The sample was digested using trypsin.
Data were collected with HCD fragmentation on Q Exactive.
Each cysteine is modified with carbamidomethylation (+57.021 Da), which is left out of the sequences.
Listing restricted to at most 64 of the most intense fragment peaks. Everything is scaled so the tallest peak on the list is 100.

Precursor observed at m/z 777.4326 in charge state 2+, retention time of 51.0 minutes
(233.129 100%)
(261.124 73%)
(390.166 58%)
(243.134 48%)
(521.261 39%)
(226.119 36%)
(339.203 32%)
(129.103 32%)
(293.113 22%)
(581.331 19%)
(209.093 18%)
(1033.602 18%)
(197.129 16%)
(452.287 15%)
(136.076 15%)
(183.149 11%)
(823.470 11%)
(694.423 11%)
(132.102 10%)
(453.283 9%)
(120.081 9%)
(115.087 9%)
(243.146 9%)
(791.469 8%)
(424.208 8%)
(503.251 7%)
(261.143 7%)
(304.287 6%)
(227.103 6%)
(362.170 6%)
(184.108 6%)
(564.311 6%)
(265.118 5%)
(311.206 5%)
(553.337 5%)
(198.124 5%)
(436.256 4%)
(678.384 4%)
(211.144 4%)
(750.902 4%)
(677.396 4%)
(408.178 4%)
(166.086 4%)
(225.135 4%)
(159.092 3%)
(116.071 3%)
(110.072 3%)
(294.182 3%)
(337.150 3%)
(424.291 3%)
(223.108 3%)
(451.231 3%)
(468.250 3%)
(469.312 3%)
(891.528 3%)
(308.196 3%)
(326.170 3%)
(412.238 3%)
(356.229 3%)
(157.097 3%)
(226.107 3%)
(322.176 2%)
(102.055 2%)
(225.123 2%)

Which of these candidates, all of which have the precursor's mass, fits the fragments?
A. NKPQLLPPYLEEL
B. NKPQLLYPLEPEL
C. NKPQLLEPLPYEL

C, sequence NKPQLLEPLPYEL. Match counts for b and y ions: 7 for A, 6 for B and 10 for C.

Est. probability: 0.99
Peak assignments: 132.102 -> y1 | 261.143 -> y2 | 424.208 -> y3 | 521.261 -> y4 | 243.146 -> b2 | 468.250 -> b4 | 694.423 -> b6 | 823.470 -> b7 | 412.238 -> b7^2 | 1033.602 -> b9 | 243.134 -> y2-18 | 503.251 -> y4-18 | 225.135 -> b2-18 | 226.119 -> b2-17 | 451.231 -> b4-17 | 564.311 -> b5-17 | 677.396 -> b6-17 | 339.203 -> b6-17^2 | 308.196 -> PLP internal | 390.166 -> PYE internal | 452.287 -> PQLL internal | 581.331 -> PQLLE internal | 678.384 -> PQLLEP internal | 102.055 -> imm E | 136.076 -> imm Y